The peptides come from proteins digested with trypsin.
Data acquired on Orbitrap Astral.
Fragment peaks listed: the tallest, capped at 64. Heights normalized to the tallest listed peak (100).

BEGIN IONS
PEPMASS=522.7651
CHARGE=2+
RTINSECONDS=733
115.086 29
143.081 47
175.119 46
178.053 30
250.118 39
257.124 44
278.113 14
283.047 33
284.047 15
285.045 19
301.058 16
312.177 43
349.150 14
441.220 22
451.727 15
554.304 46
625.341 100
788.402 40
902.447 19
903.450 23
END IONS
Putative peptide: AANYALEHR [near certain]
Chemical formula: C45H69N15O14; Calculated monoisotopic mass: 1043.5148 Da; Cleavages seen: 7 of 8
Labelled peaks: 175.119 (y1), 312.177 (y2), 441.220 (y3), 554.304 (y4), 625.341 (y5), 788.402 (y6), 902.447 (y7), 451.727 (y7²⁺), 143.081 (b2), 257.124 (b3), 115.086 (a2), 250.118 (int NY-CO), 278.113 (int NY), 349.150 (int ANY)